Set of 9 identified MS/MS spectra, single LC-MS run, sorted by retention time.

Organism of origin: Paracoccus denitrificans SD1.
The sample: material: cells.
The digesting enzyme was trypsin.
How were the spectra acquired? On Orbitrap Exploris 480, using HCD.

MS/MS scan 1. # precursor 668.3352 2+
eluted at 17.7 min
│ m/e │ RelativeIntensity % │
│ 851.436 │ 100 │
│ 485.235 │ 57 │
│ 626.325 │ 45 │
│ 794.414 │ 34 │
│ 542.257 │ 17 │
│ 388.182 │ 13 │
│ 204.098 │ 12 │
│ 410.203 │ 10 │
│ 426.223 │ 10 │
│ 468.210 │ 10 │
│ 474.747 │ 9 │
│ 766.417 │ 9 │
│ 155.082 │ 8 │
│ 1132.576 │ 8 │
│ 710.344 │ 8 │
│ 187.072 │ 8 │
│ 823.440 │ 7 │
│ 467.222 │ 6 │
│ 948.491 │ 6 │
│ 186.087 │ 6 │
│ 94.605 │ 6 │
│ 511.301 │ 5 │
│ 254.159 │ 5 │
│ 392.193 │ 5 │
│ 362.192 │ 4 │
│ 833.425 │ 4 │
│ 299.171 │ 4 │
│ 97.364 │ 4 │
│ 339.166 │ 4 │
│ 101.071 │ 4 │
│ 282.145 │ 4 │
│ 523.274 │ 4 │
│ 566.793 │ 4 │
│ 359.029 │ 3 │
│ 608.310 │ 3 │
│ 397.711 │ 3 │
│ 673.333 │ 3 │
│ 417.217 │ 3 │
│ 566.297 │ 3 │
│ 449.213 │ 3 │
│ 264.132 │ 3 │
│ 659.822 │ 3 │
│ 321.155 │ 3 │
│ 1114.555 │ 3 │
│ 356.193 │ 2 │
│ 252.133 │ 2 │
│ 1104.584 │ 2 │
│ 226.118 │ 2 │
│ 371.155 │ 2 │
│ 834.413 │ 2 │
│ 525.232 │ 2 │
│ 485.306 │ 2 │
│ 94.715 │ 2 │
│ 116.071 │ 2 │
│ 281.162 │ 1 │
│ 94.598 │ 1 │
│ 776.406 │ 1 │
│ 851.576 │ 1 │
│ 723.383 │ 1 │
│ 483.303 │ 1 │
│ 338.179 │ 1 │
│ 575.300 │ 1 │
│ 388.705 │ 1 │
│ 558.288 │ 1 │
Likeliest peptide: RPASVDPAGPPSQG, 0.99
PTMs: none
Elemental formula: C56H90N18O20
Peak assignments: 204.098 = y2, 388.182 = y4, 485.235 = y5, 542.257 = y6, 710.344 = y8, 254.159 = b2, 511.301 = b5, 626.325 = b6, 723.383 = b7, 362.192 = b7²⁺, 794.414 = b8, 397.711 = b8²⁺, 851.436 = b9, 426.223 = b9²⁺, 948.491 = b10, 474.747 = b10²⁺, 523.274 = b11²⁺, 1132.576 = b12, 566.793 = b12²⁺, 186.087 = y2-H2O, 187.072 = y2-NH3, 371.155 = y4-NH3, 467.222 = y5-H2O, 468.210 = y5-NH3, 525.232 = y6-NH3, 608.310 = b6-H2O, 776.406 = b8-H2O, 388.705 = b8-H2O²⁺, 833.425 = b9-H2O, 834.413 = b9-NH3, 417.217 = b9-H2O²⁺, 1114.555 = b12-H2O, 483.303 = a5, 766.417 = a8, 823.440 = a9, 1104.584 = a12, 659.822 = precursor-NH3²⁺, 155.082 = internal-GP, 226.118 = internal-PAG, 252.133 = internal-GPP, 264.132 = internal-PPS-H2O, 282.145 = internal-PPS, 339.166 = internal-GPPS, 410.203 = internal-PPSQ, 101.071 = immonium Q

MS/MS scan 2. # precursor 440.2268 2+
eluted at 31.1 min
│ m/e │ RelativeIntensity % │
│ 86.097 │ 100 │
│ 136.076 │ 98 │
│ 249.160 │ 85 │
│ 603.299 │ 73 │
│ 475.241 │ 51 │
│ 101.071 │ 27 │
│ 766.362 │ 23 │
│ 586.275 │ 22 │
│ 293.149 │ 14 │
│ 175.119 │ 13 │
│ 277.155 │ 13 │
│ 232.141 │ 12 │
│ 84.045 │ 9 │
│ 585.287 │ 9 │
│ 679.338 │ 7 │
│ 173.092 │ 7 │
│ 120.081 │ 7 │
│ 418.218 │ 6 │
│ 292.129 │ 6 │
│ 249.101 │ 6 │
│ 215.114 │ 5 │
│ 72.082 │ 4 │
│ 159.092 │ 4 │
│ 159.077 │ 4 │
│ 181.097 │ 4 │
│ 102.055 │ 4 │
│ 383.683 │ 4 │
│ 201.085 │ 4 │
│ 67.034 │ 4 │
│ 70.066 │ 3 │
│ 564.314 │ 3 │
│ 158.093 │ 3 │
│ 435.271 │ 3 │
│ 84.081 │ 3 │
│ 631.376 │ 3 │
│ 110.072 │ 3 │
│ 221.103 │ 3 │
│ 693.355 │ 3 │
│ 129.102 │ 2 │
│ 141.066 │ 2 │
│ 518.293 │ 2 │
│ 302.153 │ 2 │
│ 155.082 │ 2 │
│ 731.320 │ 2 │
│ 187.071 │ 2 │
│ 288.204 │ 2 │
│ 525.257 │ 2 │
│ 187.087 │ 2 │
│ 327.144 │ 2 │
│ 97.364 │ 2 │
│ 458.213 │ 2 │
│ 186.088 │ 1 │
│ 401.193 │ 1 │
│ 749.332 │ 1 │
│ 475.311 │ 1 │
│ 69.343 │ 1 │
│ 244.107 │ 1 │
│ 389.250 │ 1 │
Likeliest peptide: LYQGWGR, 0.99
PTMs: none
Elemental formula: C41H58N12O10
Peak assignments: 175.119 = y1, 232.141 = y2, 418.218 = y3, 475.241 = y4, 603.299 = y5, 302.153 = y5²⁺, 766.362 = y6, 383.683 = y6²⁺, 277.155 = b2, 158.093 = y1-NH3, 215.114 = y2-NH3, 401.193 = y3-NH3, 458.213 = y4-NH3, 586.275 = y5-NH3, 749.332 = y6-NH3, 249.160 = a2, 186.088 = internal-QG, 244.107 = internal-GW, 292.129 = internal-YQ, 84.045 = immonium Q-NH3, 86.097 = immonium L/I, 101.071 = immonium Q, 136.076 = immonium Y, 159.092 = immonium W

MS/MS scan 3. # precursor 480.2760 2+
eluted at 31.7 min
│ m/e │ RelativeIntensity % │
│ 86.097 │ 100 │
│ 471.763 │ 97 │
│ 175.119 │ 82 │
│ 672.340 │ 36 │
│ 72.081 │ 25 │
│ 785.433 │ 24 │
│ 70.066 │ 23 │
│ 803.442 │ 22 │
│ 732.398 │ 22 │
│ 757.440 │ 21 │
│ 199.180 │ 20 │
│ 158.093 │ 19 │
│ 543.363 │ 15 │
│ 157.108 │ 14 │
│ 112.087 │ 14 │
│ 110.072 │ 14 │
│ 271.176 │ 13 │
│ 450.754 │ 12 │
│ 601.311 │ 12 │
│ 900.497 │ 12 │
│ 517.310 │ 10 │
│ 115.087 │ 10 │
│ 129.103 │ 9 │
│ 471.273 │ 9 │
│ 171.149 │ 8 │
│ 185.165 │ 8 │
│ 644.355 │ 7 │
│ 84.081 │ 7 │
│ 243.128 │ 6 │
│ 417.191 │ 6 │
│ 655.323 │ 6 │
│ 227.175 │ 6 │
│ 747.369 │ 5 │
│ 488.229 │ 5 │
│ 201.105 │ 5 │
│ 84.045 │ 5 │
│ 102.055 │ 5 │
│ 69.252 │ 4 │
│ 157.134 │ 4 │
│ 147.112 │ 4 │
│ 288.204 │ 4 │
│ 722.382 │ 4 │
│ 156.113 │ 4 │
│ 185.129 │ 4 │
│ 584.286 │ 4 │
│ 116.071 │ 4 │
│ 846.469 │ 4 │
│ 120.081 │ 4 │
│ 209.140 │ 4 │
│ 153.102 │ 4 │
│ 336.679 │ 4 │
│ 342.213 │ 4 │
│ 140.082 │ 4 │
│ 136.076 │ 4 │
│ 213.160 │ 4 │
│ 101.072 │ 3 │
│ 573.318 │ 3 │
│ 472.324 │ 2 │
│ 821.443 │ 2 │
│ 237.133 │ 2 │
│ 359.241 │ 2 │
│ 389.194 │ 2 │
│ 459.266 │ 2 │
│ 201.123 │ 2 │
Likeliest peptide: RMEALALR, 0.99
PTMs: none
Elemental formula: C40H74N14O11S
Peak assignments: 175.119 = y1, 288.204 = y2, 359.241 = y3, 472.324 = y4, 543.363 = y5, 803.442 = y7, 417.191 = b3, 488.229 = b4, 601.311 = b5, 336.679 = b6²⁺, 785.433 = b7, 157.108 = y1-H2O, 158.093 = y1-NH3, 271.176 = y2-NH3, 342.213 = y3-NH3, 584.286 = b5-NH3, 655.323 = b6-NH3, 389.194 = a3, 573.318 = a5, 757.440 = a7, 471.273 = precursor-H2O²⁺, 471.763 = precursor-NH3²⁺, 157.134 = internal-AL-CO, 185.129 = internal-AL, 84.045 = immonium E-H2O, 86.097 = immonium L/I, 102.055 = immonium E, 112.087 = immonium R-NH3

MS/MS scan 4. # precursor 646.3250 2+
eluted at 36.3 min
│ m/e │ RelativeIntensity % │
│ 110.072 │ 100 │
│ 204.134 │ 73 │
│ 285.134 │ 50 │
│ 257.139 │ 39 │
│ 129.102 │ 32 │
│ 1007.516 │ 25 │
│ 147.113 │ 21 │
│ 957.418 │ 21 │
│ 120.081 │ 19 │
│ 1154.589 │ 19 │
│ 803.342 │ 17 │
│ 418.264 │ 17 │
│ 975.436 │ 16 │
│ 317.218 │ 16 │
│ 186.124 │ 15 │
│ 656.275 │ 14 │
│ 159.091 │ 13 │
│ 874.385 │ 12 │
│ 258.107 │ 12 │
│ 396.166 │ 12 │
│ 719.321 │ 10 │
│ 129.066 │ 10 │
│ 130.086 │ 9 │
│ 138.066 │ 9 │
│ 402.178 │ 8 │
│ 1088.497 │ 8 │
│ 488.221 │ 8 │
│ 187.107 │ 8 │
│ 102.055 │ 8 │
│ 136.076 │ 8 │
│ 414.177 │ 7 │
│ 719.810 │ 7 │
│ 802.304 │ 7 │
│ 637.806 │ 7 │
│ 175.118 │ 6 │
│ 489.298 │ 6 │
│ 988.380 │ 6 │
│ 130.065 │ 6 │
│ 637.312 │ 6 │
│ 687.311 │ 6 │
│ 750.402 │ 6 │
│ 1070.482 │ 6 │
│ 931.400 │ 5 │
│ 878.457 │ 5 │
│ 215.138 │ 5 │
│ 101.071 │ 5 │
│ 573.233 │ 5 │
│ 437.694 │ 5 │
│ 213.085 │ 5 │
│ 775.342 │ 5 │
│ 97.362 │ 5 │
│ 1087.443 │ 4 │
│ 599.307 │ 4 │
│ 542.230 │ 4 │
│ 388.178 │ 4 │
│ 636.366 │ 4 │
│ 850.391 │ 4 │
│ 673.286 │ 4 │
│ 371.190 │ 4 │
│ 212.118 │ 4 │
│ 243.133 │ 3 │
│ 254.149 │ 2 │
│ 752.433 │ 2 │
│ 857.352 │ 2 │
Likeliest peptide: HFEQNFATIGK, 0.99
PTMs: none
Elemental formula: C59H86N16O17
Peak assignments: 147.113 = y1, 204.134 = y2, 317.218 = y3, 418.264 = y4, 489.298 = y5, 636.366 = y6, 750.402 = y7, 878.457 = y8, 1007.516 = y9, 1154.589 = y10, 285.134 = b2, 414.177 = b3, 542.230 = b4, 656.275 = b5, 803.342 = b6, 402.178 = b6²⁺, 874.385 = b7, 437.694 = b7²⁺, 975.436 = b8, 488.221 = b8²⁺, 1088.497 = b9, 129.102 = y1-H2O, 130.086 = y1-NH3, 186.124 = y2-H2O, 187.107 = y2-NH3, 396.166 = b3-H2O, 857.352 = b7-NH3, 957.418 = b8-H2O, 257.139 = a2, 637.312 = precursor-H2O²⁺, 637.806 = precursor-NH3²⁺, 215.138 = internal-TI, 258.107 = internal-EQ, 101.071 = immonium Q, 102.055 = immonium E, 110.072 = immonium H, 120.081 = immonium F

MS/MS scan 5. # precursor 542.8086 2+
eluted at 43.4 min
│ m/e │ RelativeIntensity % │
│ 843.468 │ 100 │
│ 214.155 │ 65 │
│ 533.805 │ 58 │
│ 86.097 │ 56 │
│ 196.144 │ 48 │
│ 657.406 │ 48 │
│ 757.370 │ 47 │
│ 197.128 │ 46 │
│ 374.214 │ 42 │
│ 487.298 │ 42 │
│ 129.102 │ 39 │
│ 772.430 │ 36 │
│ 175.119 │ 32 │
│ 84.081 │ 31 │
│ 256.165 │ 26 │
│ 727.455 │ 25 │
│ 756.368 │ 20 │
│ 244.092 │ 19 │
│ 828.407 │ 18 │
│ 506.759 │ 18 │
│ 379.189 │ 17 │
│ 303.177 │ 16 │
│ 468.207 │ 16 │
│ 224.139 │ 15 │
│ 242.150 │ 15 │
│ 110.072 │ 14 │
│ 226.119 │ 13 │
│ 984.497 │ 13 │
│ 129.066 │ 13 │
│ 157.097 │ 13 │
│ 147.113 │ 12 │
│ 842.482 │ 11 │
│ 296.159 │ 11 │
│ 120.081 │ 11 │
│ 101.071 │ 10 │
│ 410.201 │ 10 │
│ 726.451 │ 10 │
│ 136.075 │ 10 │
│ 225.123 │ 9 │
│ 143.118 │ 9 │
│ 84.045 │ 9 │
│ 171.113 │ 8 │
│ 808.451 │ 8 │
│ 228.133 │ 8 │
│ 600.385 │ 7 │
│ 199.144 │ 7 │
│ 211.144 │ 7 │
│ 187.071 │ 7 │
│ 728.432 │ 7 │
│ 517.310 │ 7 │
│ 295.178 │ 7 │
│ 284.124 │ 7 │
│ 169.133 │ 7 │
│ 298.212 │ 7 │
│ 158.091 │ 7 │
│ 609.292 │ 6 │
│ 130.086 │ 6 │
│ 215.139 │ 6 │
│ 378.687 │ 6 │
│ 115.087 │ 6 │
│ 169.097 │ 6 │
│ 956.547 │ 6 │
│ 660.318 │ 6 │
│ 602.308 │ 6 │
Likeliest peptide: QIADGLIAGAR, 0.99
PTMs: none
Elemental formula: C46H81N15O15
Peak assignments: 175.119 = y1, 303.177 = y3, 374.214 = y4, 487.298 = y5, 600.385 = y6, 657.406 = y7, 772.430 = y8, 843.468 = y9, 956.547 = y10, 242.150 = b2, 158.091 = y1-NH3, 224.139 = b2-H2O, 225.123 = b2-NH3, 295.178 = b3-H2O, 296.159 = b3-NH3, 410.201 = b4-H2O, 468.207 = b5-NH3, 101.071 = a1, 214.155 = a2, 533.805 = precursor-H2O²⁺, 129.066 = internal-AG, 143.118 = internal-GL-CO, 171.113 = internal-GL, 187.071 = internal-AD, 244.092 = internal-ADG, 298.212 = internal-LIA, 84.045 = immonium Q-NH3, 86.097 = immonium L/I

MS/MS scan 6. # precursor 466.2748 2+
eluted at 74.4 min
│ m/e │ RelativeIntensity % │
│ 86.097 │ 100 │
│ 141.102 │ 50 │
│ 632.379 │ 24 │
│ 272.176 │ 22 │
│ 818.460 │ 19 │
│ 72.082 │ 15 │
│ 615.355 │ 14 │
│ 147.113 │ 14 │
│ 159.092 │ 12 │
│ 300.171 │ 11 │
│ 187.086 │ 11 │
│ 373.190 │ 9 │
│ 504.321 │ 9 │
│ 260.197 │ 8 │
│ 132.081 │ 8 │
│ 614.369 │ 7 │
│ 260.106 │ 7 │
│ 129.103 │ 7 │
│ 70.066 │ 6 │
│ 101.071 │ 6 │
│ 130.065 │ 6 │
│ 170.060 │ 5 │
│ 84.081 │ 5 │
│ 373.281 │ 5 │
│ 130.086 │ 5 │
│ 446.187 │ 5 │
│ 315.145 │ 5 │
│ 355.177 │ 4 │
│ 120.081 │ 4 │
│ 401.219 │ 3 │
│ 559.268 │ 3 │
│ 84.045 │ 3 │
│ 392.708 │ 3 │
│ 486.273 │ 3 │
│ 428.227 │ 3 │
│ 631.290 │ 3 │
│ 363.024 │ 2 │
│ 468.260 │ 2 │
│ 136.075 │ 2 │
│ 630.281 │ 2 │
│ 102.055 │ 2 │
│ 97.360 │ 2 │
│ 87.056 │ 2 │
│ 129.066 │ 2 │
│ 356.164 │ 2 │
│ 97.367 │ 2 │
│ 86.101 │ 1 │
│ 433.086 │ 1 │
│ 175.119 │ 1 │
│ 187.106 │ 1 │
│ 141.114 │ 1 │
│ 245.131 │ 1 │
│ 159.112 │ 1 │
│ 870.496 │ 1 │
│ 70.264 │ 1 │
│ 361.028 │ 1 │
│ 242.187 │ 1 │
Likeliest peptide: LWQMLLK, 0.99
PTMs: none
Elemental formula: C45H74N10O9S
Peak assignments: 147.113 = y1, 260.197 = y2, 373.281 = y3, 504.321 = y4, 632.379 = y5, 818.460 = y6, 300.171 = b2, 428.227 = b3, 559.268 = b4, 129.103 = y1-H2O, 130.086 = y1-NH3, 242.187 = y2-H2O, 615.355 = y5-NH3, 401.219 = y6-NH3²⁺, 272.176 = a2, 245.131 = internal-ML, 260.106 = internal-QM, 315.145 = internal-WQ, 373.190 = internal-QML, 446.187 = internal-WQM, 486.273 = internal-QMLL, 84.045 = immonium Q-NH3, 84.081 = immonium K-NH3, 86.097 = immonium L/I, 101.071 = immonium Q, 159.092 = immonium W

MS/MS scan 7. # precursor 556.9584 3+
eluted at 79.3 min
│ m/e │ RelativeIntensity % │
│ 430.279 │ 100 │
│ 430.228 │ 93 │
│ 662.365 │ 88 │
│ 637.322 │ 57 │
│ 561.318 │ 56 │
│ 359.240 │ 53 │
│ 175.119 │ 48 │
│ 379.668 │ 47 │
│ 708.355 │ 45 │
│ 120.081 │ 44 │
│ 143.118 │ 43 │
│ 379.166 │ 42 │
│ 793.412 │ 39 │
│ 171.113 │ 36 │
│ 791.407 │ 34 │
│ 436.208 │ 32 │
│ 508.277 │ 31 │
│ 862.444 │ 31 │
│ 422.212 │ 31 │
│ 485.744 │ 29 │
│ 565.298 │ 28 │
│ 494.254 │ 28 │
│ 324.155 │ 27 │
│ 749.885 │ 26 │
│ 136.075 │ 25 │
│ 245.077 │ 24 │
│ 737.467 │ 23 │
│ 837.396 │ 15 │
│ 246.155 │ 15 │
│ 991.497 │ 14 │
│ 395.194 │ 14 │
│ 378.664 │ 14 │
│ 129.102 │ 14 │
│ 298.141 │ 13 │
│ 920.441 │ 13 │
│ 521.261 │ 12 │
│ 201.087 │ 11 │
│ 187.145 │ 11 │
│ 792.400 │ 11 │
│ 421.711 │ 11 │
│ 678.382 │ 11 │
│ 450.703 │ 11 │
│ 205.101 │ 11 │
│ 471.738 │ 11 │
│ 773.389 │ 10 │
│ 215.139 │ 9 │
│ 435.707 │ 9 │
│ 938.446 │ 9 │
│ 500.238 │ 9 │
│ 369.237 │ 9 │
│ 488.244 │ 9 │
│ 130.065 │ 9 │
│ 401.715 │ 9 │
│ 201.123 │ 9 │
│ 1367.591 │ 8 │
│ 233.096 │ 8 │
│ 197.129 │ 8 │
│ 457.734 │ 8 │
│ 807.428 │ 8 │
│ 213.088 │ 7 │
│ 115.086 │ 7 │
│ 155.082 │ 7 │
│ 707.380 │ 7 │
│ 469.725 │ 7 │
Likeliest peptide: VAPPEALEAETMALAR, 0.99
PTMs: none
Elemental formula: C72H121N19O24S
Peak assignments: 175.119 = y1, 246.155 = y2, 359.240 = y3, 430.279 = y4, 561.318 = y5, 662.365 = y6, 791.407 = y7, 862.444 = y8, 991.497 = y9, 749.885 = y14²⁺, 171.113 = b2, 565.298 = b6, 678.382 = b7, 807.428 = b8, 773.389 = y7-H2O, 143.118 = a2, 201.087 = internal-EA, 205.101 = internal-TM-CO, 233.096 = internal-TM, 298.141 = internal-PEA, 324.155 = internal-PPE, 395.194 = internal-APPE, 508.277 = internal-PPEAL, 637.322 = internal-PPEALE

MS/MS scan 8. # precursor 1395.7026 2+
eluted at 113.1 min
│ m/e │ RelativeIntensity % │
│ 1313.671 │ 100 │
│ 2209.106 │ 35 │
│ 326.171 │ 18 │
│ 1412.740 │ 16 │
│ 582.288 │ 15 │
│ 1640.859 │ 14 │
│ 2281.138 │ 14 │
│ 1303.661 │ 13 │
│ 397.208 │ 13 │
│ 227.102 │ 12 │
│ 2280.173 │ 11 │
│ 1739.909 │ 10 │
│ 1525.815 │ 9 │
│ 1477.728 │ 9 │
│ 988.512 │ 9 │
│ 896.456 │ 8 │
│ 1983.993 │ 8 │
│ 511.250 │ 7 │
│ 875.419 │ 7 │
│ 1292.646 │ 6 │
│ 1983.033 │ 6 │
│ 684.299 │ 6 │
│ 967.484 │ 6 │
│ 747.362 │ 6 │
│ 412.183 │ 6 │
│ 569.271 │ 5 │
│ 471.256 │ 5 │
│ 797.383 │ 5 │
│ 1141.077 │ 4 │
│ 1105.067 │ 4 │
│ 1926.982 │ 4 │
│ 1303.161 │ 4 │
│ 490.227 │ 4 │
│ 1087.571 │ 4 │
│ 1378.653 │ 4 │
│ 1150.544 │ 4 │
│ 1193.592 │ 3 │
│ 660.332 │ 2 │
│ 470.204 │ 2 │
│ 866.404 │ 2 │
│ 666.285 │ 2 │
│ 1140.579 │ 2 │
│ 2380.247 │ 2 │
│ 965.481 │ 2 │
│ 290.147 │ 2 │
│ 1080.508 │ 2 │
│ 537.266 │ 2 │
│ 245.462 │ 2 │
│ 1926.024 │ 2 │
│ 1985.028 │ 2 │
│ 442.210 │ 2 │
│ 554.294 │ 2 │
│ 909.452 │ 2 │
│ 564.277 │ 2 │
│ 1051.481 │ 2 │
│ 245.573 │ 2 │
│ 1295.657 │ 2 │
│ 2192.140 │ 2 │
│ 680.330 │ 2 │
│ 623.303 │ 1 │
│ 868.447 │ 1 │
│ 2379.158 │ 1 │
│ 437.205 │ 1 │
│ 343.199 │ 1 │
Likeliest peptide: GQPEVAPEGWVDLVPEVIQSGLAEDR, 0.99
PTMs: none
Elemental formula: C123H192N32O42
Peak assignments: 290.147 = y2, 490.227 = y4, 660.332 = y6, 747.362 = y7, 875.419 = y8, 988.512 = y9, 1087.571 = y10, 1313.671 = y12, 1412.740 = y13, 1525.815 = y14, 1640.859 = y15, 1739.909 = y16, 1926.024 = y17, 1983.033 = y18, 2209.106 = y20, 1105.067 = y20²⁺, 2280.173 = y21, 1140.579 = y21²⁺, 1303.161 = y24²⁺, 412.183 = b4, 511.250 = b5, 582.288 = b6, 1051.481 = b10, 1150.544 = b11, 1378.653 = b13, 1477.728 = b14, 1295.657 = y12-H2O, 564.277 = b6-H2O, 554.294 = a6, 227.102 = internal-PE, 326.171 = internal-PEV, 397.208 = internal-PEVA, 470.204 = internal-PEGW, 569.271 = internal-PEGWV, 623.303 = internal-PEVAPE, 684.299 = internal-PEGWVD, 1141.077 = y21²⁺ isotope

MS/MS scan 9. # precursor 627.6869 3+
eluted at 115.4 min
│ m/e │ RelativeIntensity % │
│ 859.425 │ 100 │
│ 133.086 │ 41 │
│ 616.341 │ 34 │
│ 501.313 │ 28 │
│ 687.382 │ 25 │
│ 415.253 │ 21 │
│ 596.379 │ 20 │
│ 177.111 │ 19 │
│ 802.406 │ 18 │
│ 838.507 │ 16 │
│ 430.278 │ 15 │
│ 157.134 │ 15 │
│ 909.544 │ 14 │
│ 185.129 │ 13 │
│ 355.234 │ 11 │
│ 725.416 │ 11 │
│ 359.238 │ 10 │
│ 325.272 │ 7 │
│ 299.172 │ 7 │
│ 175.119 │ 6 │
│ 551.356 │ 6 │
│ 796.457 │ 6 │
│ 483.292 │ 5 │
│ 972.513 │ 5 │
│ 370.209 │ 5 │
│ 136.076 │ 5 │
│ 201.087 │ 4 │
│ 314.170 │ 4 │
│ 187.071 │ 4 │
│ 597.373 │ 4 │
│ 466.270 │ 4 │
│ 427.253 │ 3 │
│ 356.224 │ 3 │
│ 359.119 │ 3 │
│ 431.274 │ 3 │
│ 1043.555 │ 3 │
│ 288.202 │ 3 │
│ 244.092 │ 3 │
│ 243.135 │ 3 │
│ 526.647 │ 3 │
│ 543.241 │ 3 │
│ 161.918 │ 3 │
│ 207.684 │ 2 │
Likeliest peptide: IALGQLLEAIGDADAAALR, 0.99
PTMs: none
Elemental formula: C82H141N23O27
Peak assignments: 175.119 = y1, 288.202 = y2, 359.238 = y3, 430.278 = y4, 501.313 = y5, 616.341 = y6, 687.382 = y7, 802.406 = y8, 859.425 = y9, 972.513 = y10, 1043.555 = y11, 185.129 = b2, 355.234 = b4, 483.292 = b5, 596.379 = b6, 838.507 = b8, 909.544 = b9, 466.270 = b5-NH3, 157.134 = a2, 187.071 = internal-DA, 201.087 = internal-EA, 243.135 = internal-LE, 244.092 = internal-GDA, 299.172 = internal-LGQ, 314.170 = internal-LEA, 359.119 = internal-GDAD, 370.209 = internal-ALGQ, 427.253 = internal-LLEA